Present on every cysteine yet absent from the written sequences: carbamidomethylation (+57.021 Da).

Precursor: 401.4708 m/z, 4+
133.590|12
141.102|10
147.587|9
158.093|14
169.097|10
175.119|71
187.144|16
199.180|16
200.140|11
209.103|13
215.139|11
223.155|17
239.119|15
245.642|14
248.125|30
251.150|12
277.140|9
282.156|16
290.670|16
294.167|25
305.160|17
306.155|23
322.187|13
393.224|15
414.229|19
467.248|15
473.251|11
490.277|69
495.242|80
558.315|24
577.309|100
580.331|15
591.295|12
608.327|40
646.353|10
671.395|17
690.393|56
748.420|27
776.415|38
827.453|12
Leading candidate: RHSNIPAHISPAFR
Certainty: 99%
Elemental formula: C71H111N25O18
Monoisotopic mass: 1601.8539 Da
Matched intensity: 85%
Cleavages seen: 10 of 13
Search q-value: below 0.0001
Organism: Cajanus cajan
Precursor neutral mass: 1601.854 Da
Order not shown by the fragments: R1-H2, S3-N4, P6-A7
Fragment assignments:
133.590|12 = n/a
141.102|10 = internal PA-CO
147.587|9 = b2^2
158.093|14 = y1-NH3
169.097|10 = internal PA
175.119|71 = y1
187.144|16 = n/a
199.180|16 = n/a
200.140|11 = n/a
209.103|13 = internal AH
215.139|11 = n/a
223.155|17 = internal HI-CO
239.119|15 = b4-H2O^2
245.642|14 = y4^2
248.125|30 = b4^2
251.150|12 = internal HI
277.140|9 = b2-NH3
282.156|16 = n/a
290.670|16 = n/a
294.167|25 = b2
305.160|17 = b8^3
306.155|23 = internal PAH
322.187|13 = y2
393.224|15 = y3
414.229|19 = y7^2
467.248|15 = a4
473.251|11 = y4-NH3
490.277|69 = y4
495.242|80 = b4
558.315|24 = n/a
577.309|100 = y5
580.331|15 = a5
591.295|12 = b5-NH3
608.327|40 = b5
646.353|10 = y12-H2O^2
671.395|17 = n/a
690.393|56 = y6
748.420|27 = a7
776.415|38 = b7
827.453|12 = y7

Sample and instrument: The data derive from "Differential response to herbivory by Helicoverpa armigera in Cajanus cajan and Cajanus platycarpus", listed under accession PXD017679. Derived from Cajanus cajan. Proteins were digested with trypsin. The instrument in this experiment was Q Exactive HF.